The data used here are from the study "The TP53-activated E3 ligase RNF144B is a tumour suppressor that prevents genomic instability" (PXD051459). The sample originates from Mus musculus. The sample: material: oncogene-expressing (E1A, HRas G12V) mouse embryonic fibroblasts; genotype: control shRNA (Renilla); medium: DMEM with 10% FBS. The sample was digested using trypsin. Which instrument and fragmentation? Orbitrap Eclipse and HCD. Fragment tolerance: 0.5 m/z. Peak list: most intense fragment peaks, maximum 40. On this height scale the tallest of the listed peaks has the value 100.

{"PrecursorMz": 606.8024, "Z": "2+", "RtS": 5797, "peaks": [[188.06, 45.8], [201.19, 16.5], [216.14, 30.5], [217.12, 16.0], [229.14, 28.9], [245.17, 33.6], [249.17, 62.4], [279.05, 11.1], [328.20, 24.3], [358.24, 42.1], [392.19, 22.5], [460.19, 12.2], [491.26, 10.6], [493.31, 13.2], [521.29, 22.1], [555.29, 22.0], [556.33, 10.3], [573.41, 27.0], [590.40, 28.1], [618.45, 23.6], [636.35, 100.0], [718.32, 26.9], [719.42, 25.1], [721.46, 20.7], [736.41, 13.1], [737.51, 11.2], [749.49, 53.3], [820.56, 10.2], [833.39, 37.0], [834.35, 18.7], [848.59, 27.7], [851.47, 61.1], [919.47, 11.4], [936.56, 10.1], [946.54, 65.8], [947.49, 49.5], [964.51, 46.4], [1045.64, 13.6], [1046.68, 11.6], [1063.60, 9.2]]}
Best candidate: NTPFLYDLVM
Reliability: secure
Modified residues: none
Calculated mass: 1211.5896 Da
Error: +0.5 ppm
Bond coverage: 7 of 9
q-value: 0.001
Labelled peaks:
  249.17 y2 +VM
  216.14 b2 +NT
  460.19 b4 +PF
  573.41 b5 +L
  736.41 b6 +Y
  851.47 b7 +D
  964.51 b8 +L
  1063.60 b9 +V
  555.29 b5-H2O
  718.32 b6-H2O
  833.39 b7-H2O
  946.54 b8-H2O
  1045.64 b9-H2O
  188.06 a2
  936.56 a8
  947.49 b8-H2O isotope